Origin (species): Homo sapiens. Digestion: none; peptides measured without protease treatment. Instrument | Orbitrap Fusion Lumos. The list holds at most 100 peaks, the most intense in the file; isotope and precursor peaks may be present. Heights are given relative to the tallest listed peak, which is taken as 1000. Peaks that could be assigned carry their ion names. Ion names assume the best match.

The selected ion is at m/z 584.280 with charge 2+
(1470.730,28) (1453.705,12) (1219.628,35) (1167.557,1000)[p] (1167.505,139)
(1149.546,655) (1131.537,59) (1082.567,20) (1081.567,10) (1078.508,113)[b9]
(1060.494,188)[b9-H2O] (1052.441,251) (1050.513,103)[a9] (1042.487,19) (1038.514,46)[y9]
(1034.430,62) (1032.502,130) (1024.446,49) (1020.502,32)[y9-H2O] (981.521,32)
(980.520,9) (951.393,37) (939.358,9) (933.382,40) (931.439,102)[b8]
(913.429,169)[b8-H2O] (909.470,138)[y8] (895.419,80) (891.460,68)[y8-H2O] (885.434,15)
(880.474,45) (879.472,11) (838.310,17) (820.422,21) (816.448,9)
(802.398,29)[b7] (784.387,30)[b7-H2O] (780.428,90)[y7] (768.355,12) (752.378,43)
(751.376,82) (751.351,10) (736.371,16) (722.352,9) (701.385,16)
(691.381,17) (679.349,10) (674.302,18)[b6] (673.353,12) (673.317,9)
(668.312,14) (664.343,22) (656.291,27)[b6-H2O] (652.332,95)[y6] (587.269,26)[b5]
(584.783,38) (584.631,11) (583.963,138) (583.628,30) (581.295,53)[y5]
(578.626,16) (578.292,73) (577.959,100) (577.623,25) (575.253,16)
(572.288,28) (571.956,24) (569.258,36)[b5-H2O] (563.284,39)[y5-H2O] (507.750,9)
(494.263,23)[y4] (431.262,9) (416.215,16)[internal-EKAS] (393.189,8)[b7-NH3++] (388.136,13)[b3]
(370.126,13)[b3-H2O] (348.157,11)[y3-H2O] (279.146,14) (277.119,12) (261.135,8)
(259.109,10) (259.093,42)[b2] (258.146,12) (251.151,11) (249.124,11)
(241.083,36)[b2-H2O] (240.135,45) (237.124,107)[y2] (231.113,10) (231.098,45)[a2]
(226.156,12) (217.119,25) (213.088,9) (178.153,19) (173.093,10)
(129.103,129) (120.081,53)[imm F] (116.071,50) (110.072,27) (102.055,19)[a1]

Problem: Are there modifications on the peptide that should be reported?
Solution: No modification to report.

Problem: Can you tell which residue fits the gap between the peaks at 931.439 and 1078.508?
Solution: For a gap of 147.069, the match is phenylalanine (F), with residue mass 147.068.

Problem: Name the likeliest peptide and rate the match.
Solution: EEEKASKEFA 0.99

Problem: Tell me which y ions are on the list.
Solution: y2, y4, y5, y6, y7, y8 and y9.

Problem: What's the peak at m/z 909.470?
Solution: The ion y8 gives the peak at m/z 909.470; it corresponds to the last 8 residues (EKASKEFA), charge 1+.